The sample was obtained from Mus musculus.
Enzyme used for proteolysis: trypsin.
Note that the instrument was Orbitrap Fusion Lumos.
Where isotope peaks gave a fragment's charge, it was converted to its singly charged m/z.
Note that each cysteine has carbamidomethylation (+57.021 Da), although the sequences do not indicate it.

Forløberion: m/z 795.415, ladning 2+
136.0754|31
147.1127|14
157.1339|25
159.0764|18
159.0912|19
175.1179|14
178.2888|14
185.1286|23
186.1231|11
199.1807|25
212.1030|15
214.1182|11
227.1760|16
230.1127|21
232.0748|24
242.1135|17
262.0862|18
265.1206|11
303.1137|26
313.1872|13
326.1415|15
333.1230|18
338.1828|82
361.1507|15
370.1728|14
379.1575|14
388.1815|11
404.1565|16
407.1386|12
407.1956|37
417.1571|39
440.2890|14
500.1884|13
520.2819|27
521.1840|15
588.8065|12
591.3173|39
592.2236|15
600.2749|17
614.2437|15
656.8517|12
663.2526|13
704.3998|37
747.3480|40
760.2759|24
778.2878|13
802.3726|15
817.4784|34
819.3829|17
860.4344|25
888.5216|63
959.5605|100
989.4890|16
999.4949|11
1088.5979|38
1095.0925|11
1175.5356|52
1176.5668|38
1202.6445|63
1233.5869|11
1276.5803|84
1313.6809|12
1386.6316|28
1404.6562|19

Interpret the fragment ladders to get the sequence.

The precursor's neutral mass is 1588.815 Da, given m/z 795.415 and charge 2+.

The y ladder begins at 19.018 (water plus a proton) and is read from the C-terminus:
y1 147.1127: +128.0949 = K
y3 407.1956: +260.0829 = a gap (could be E + M, in either order)
y4 520.2819: +113.0863 = L/I
y5 591.3173: +71.0354 = A
y6 704.3998: +113.0825 = L/I
y7 817.4784: +113.0786 = L/I
y8 888.5216: +71.0432 = A
y9 959.5605: +71.0389 = A
y10 1088.5979: +129.0374 = E
y11 1202.6445: +114.0466 = N
MH+ - last y ion: 387.18 = a gap of unknown composition

Series: b; read from: N-terminus; start: a proton (1.007):
b2 159.0764: +158.0691 = a gap (could be A + S, or G + T, in either order)
b4 388.1815: +229.1051 = a gap (could be Q + T, in either order)

Sequence with mass gaps: (158.0691 Da)(229.1051 Da)NEAALLAL(260.0829 Da)K. Read L as L or I.

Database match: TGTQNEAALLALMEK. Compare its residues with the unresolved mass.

158.0691: TG, 158.069 by calculation
229.1051: TQ, 229.106 by calculation
260.0829: ME, 260.083 by calculation
Total: 1588.813 Da calculated, 1588.815 Da from the precursor.

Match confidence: high, 99%
Assignments: 147.1127 is y1, 159.0764 is b2, 242.1135 is b3-H2O, 370.1728 is b4-H2O, 388.1815 is b4, 407.1956 is y3, 520.2819 is y4, 591.3173 is y5, 614.2437 is b6-NH3, 656.8517 is y12-H2O^2, 704.3998 is y6, 817.4784 is y7, 888.5216 is y8, 959.5605 is y9, 1088.5979 is y10, 1202.6445 is y11, 1313.6809 is y12-NH3